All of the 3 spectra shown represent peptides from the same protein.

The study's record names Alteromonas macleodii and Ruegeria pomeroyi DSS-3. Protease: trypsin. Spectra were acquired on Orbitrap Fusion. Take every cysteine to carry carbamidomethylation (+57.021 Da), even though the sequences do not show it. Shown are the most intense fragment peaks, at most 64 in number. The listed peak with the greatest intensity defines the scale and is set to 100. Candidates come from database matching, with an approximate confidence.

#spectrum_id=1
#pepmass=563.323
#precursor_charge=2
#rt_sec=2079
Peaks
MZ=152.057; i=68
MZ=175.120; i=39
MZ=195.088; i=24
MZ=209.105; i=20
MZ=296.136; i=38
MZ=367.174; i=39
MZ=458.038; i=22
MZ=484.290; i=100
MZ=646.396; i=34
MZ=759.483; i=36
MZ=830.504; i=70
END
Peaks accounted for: y1 +R = 175.120 | y5 = 646.396 | y6 +I = 759.483 | y8++ +HA = 484.290 | b3 +SAH = 296.136 | b4 +A = 367.174 | internal AH = 209.105
ID: SAHAIKTELR (prob. 0.99)

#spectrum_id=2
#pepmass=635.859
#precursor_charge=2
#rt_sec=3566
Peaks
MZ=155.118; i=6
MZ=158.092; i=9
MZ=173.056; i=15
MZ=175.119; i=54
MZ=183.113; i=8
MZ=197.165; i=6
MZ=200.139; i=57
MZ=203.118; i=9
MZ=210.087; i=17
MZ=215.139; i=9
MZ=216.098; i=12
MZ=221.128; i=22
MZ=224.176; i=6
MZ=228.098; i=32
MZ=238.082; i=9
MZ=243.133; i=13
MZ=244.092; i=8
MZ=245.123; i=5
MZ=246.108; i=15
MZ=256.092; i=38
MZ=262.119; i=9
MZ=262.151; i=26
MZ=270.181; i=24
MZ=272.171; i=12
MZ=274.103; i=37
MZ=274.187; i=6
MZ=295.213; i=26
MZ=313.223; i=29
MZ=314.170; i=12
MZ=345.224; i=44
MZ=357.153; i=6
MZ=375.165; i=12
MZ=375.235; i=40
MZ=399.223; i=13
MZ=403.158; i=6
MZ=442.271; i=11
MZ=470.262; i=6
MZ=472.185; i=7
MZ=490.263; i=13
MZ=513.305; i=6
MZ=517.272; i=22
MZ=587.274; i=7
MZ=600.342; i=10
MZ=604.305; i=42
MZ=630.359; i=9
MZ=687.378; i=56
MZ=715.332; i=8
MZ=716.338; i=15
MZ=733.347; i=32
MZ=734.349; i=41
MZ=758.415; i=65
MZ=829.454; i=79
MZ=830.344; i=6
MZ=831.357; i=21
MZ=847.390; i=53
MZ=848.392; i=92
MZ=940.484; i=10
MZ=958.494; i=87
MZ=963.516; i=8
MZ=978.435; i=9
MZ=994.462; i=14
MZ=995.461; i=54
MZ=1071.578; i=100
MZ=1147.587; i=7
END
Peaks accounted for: y1 +R = 175.119 | y2 +V = 274.187 | y3 +A = 345.224 | y5 +GD = 517.272 | y6 +L = 630.359 | y7 +G = 687.378 | y8 +A = 758.415 | y9 +A = 829.454 | y10 +E = 958.494 | y11 +L = 1071.578 | y12++ +K = 600.342 | b2 +AK = 200.139 | b3 +L = 313.223 | b4 +E = 442.271 | b5 +A = 513.305 | y1-NH3 = 158.092 | y10-H2O = 940.484 | b2-NH3 = 183.113 | b3-H2O = 295.213 | b11-H2O++ = 490.263 | internal LE-CO = 215.139 | internal LE = 243.133 | internal GDA = 244.092 | internal LEA = 314.170
ID: AKLEAAGLGDAVR (prob. 0.99)
Likely also present: DGTFNENDLSR, 2+, precursor 634.28. Ions: b2 = 173.056 | y2 = 262.151 | b3 = 274.103 | y3 = 375.235 | y5 = 604.305 | y6 = 733.347 | y7 = 847.390 | y8 = 994.462

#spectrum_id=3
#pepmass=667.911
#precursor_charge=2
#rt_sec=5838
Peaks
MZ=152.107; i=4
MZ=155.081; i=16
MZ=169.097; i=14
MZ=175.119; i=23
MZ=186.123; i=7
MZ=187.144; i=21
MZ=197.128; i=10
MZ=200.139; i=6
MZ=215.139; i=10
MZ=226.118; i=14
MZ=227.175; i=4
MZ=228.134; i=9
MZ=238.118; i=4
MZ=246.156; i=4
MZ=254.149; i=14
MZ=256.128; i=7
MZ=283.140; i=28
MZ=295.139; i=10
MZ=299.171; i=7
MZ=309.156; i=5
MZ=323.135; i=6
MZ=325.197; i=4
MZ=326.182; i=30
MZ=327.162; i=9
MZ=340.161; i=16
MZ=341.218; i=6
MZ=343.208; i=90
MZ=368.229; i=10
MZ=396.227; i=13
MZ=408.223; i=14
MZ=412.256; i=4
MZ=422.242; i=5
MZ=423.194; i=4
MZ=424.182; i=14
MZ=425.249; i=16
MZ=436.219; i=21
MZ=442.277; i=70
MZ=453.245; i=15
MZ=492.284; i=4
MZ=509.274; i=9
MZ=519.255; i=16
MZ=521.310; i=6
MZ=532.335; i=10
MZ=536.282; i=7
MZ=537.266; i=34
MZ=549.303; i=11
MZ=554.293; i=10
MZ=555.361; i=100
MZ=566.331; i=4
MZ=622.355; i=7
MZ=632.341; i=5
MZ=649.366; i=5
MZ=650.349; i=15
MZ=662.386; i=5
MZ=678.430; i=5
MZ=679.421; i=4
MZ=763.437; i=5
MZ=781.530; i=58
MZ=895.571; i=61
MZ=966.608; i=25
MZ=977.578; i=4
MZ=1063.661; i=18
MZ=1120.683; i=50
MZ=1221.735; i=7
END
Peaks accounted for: y1 +R = 175.119 | y2 +A = 246.156 | y3 +P = 343.208 | y4 +V = 442.277 | y5 +I = 555.361 | y7 +IL = 781.530 | y8 +N = 895.571 | y9 +A = 966.608 | y10 +P = 1063.661 | y10++ = 532.335 | y11 +G = 1120.683 | y12 +T = 1221.735 | b2 +LT = 215.139 | b6 = 554.293 | y3-H2O = 325.197 | y3-NH3 = 326.182 | y4-NH3 = 425.249 | b2-H2O = 197.128 | b3-H2O = 254.149 | b5-H2O = 422.242 | b6-H2O = 536.282 | b6-NH3 = 537.266 | b7-H2O = 649.366 | b7-NH3 = 650.349 | b8-NH3 = 763.437 | a2 = 187.144 | internal GP = 155.081 | internal PA = 169.097 | internal NI-CO = 200.139 | internal GPA = 226.118 | internal IL = 227.175 | internal NI = 228.134 | internal TGP-H2O = 238.118 | internal TGP = 256.128 | internal PAN = 283.140 | internal ANI = 299.171 | internal GPAN = 340.161 | internal NIL = 341.218 | internal PANI = 396.227 | internal ANIL = 412.256
ID: LTGPANILIVPAR (prob. 0.99)

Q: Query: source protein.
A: NADP-dependent malic enzyme (maeB, Q5LWG9, Ruegeria pomeroyi).

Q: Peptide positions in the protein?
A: SAHAIKTELR (240-249), AKLEAAGLGDAVR (481-493), LTGPANILIVPAR (685-697).

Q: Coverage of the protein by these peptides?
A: The coverage comes to 36 of 751 residues, or 5%.